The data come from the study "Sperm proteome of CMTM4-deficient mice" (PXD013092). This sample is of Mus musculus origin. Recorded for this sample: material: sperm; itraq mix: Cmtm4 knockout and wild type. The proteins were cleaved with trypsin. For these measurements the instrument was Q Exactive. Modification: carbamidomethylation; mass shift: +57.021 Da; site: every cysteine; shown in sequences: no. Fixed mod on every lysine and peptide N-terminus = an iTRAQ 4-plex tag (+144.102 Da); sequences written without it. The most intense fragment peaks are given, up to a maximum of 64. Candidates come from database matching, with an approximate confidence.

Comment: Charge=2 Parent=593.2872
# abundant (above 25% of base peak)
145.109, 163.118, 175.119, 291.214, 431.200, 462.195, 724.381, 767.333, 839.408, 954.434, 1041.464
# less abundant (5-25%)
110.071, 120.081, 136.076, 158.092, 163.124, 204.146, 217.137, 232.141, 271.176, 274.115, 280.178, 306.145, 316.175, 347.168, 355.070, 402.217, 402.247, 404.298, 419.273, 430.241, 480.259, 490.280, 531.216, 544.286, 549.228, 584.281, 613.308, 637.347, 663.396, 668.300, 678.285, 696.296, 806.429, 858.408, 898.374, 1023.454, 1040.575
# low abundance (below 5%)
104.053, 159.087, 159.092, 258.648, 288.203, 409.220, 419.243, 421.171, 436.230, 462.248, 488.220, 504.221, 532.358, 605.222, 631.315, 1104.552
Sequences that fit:
  SDDSFAMIR: 99%
PTMs: only the fixed ones; Elemental formula: C47[13C]3H80N13[15N]O17S; Error: -1.6 ppm; Precursor neutral mass: 1184.560 Da
Fragment annotation:
y1+ 175.12
y2+ 288.20
y3+ 419.24
y4+ 490.28
y5+ 637.35
y6+ 724.38
y7+ 839.41
y8+ 954.43
b1+ 232.14
b2+ 347.17
b3+ 462.20
b4+ 549.23
b5+ 696.30
b6+ 767.33
b7+ 898.37
y1-NH3+ 158.09
y2-NH3+ 271.18
y3-NH3+ 402.22
b4-H2O+ 531.22
b5-H2O+ 678.29
a1+ 204.15
a5+ 668.30
parent-H2O++ 584.28
internal SFA 306.15
internal DSFA 421.17
imm(M) 104.05
imm(F) 120.08
cleaved tag 145.11